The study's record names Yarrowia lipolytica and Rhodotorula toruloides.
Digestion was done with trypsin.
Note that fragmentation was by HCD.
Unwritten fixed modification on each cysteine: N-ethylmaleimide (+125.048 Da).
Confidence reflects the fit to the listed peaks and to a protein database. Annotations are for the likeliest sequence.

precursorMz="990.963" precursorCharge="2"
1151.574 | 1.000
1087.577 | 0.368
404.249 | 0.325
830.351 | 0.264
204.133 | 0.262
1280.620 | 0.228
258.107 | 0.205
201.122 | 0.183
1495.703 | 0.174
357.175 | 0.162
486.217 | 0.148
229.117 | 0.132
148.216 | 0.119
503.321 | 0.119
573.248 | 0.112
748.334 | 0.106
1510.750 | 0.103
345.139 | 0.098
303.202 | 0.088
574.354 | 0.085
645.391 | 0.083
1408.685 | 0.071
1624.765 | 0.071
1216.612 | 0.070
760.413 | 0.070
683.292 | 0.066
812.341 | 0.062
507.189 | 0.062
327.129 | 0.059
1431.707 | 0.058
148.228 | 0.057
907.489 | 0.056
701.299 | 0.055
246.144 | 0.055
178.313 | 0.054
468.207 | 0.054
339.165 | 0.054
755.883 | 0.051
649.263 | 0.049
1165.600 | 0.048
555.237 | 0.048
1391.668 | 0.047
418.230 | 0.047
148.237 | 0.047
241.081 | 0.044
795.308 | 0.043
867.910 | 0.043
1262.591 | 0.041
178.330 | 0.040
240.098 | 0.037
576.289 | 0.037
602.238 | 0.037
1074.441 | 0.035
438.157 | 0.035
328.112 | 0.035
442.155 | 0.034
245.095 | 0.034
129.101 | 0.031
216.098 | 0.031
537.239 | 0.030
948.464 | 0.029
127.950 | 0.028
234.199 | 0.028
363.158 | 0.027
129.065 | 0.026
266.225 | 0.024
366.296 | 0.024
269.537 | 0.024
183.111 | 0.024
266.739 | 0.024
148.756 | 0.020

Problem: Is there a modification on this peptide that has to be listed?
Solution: Yep: oxidation on M9.

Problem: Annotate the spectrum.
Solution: 129.101 is y1-18, 201.122 is a2, 204.133 is y2, 216.098 is internal-SQ, 229.117 is b2, 240.098 is internal-QE-18, 245.095 is internal-PM(ox), 258.107 is internal-QE, 303.202 is y3, 327.129 is internal-QES-18, 339.165 is b3-18, 345.139 is internal-QES, 357.175 is b3, 404.249 is y4, 468.207 is b4-18, 486.217 is b4, 503.321 is y5, 507.189 is internal-PM(ox)FD, 555.237 is b5-18, 573.248 is b5, 574.354 is y6, 576.289 is y11^2, 645.391 is y7, 649.263 is internal-PM(ox)FDAA, 683.292 is b6-18, 701.299 is b6, 760.413 is y8, 812.341 is b7-18, 830.351 is b7, 867.910 is y16-18^2, 907.489 is y9, 1074.441 is b9, 1087.577 is y11-64, 1151.574 is y11, 1216.612 is y12-64, 1262.591 is y12-18, 1280.620 is y12, 1391.668 is y13-17, 1408.685 is y13, 1431.707 is y14-64, 1495.703 is y14, 1624.765 is y15

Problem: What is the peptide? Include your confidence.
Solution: DLQESQEPM(ox)FDAAVTVGK (99%)

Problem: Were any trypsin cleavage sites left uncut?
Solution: Missed cleavages: none.

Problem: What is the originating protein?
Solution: argininosuccinate lyase (Rt10032_c02g1096, A0A511K9S5, Rhodotorula toruloides), residues 328 to 345 (other genes whose proteins hold it: 2).

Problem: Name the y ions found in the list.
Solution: y2, y3, y4, y5, y6, y7, y8, y9, y11, y12, y13, y14 and y15.

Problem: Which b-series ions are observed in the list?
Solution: b2, b3, b4, b5, b6, b7 and b9.